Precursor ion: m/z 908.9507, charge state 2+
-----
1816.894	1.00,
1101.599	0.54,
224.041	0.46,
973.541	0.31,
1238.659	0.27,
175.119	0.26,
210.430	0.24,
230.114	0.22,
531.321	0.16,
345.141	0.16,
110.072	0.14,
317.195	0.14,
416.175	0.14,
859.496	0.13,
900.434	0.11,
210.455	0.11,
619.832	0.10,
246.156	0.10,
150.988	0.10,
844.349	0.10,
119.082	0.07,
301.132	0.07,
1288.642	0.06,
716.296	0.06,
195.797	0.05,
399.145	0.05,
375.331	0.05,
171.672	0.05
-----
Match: TQDAYHQNTNLTIAAR
Confidence: almost certain, 99%
Molecular formula: C76H121N25O27 | Mass error: +0.3 ppm | Share of listed intensity explained: 77% | Cleavages seen: 11 of 15 | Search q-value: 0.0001 | Protein: General stress protein 30 (yxaB, P42101) | Position in protein: 142-157 | Protein's organism: Bacillus subtilis | Order not shown by the fragments: T1-Q2, T9-L11, T12-I13
Assignments: precursor (1816.894), y10 (1101.599), y9 (973.541), y11 (1238.659), y1 (175.119), b2 (230.114), y5 (531.321), b3 (345.141), immonium H (110.072), y3 (317.195), b4 (416.175), y8 (859.496), precursor-NH3^2 (900.434), y11^2 (619.832), y2 (246.156), b7 (844.349), int. YH (301.132), b6 (716.296), b4-NH3 (399.145)

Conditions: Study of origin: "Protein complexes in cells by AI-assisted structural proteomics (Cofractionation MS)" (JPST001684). The specimen is from Bacillus subtilis subsp. subtilis str. 168. Recorded for this sample: strain: 168. Digestion of the proteins employed trypsin. Mass spectrometer: Q Exactive.